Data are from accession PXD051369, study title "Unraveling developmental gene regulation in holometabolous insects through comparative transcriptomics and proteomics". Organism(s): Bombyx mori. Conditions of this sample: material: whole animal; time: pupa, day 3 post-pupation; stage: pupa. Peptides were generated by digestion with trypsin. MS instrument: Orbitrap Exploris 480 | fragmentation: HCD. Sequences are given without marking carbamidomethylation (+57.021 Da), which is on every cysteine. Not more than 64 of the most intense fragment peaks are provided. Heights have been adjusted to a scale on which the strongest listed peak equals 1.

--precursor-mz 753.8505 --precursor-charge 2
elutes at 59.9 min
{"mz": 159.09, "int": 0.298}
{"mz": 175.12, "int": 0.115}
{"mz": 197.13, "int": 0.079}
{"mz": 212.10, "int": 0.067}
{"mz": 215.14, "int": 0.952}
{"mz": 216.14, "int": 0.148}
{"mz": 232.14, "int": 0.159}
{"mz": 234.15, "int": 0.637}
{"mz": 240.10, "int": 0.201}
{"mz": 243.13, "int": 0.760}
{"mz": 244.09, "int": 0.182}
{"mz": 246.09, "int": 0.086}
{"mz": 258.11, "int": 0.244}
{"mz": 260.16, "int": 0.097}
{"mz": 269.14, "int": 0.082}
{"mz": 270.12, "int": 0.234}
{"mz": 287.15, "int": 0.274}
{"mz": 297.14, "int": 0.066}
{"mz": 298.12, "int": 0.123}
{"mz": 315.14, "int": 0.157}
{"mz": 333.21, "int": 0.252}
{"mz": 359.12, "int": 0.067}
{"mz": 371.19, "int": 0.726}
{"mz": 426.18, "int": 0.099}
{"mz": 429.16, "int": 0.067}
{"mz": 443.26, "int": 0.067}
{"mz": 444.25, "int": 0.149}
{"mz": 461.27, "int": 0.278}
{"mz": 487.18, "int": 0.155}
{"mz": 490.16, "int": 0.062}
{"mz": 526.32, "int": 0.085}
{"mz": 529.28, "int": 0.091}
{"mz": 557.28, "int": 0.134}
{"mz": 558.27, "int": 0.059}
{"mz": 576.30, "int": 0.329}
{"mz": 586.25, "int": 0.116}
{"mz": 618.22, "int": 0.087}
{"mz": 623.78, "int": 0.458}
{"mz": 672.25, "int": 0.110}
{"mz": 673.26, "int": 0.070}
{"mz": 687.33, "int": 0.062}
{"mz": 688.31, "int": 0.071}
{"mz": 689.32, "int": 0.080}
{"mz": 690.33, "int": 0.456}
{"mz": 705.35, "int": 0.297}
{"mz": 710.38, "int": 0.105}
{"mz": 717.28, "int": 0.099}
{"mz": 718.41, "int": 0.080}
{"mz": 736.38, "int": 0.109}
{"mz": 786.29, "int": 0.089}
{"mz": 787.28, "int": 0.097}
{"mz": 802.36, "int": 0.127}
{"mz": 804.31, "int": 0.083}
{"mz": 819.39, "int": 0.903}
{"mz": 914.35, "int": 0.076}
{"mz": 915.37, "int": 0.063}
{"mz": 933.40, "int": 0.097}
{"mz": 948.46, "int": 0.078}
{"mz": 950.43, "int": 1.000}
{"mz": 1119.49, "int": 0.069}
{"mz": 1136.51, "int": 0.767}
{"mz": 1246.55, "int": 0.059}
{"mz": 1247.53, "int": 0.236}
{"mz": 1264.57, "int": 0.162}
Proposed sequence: LEQWMNEDQVSK
Certainty: 99%
Precursor error: +2.9 ppm
Explained intensity: 76%
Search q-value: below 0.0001
Fragment matches: 950.43 y(8), 215.14 a(2), 819.39 y(7), 1136.51 y(9), 243.13 b(2), 371.19 b(3), 234.15 y(2), 623.78 y(10)-H2O 2+, 576.30 y(5), 159.09 immonium W, 705.35 y(6), 461.27 y(4), 287.15 internal QW-CO, 333.21 y(3), 258.11 internal EQ, 1247.53 y(10)-NH3, 240.10 internal EQ-H2O, 244.09 internal NE, 1264.57 y(10), 315.14 internal QW, 487.18 internal NEDQ, 216.14 y(2)-H2O, 557.28 b(4), 802.36 b(6), 933.40 y(8)-NH3, 529.28 a(4), 246.09 internal MN, 688.31 b(5), 1119.49 y(9)-NH3, 443.26 y(4)-H2O, 490.16 internal MNED, 687.33 y(6)-H2O, 1246.55 y(10)-H2O